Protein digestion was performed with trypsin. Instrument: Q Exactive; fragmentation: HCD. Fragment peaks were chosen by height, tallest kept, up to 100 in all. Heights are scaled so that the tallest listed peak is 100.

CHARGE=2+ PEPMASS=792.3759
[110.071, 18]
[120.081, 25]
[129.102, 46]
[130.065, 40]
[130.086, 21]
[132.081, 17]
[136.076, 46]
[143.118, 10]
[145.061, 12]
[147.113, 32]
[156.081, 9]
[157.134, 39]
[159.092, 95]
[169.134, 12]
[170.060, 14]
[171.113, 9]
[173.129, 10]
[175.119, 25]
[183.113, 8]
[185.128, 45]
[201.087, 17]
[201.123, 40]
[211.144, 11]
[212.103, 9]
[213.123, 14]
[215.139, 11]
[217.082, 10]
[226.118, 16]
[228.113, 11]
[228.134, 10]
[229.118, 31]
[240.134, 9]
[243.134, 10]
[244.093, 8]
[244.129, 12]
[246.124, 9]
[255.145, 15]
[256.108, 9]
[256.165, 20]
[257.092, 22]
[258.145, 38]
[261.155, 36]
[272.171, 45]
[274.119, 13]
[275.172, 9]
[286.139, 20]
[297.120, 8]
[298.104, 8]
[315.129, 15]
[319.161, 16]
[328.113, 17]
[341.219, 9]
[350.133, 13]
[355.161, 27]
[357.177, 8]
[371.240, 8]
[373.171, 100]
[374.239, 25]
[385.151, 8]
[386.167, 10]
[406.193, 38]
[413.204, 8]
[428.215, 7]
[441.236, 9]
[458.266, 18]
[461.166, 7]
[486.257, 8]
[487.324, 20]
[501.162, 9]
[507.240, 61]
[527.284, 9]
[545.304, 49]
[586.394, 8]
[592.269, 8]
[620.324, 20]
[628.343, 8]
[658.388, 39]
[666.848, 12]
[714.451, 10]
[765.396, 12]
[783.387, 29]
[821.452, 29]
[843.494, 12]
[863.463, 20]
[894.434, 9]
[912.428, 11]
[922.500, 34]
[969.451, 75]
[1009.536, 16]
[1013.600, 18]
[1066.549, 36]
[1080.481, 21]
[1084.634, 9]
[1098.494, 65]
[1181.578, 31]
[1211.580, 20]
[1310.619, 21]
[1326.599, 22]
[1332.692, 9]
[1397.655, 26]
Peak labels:
- 175.12: y1
- 272.17: y2
- 371.24: y3
- 545.30: y5
- 658.39: y6
- 821.45: y7
- 922.50: y8
- 1009.54: y9
- 1066.55: y10
- 1181.58: y11
- 1310.62: y12
- 1397.66: y13
- 274.12: b2
- 255.15: y2-NH3
- 256.11: b2-H2O
- 385.15: b3-H2O
- 246.12: a2
- 136.08: imm(Y)
- 159.09: imm(W)
Peptide candidates:
1. WSEDGSTYLSSVPR [99%]
PTMs: none
Formula: C69H102N18O25
Calculated mass: 1582.7264 Da
Error: +6.9 ppm
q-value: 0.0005
Order not shown by the fragments: none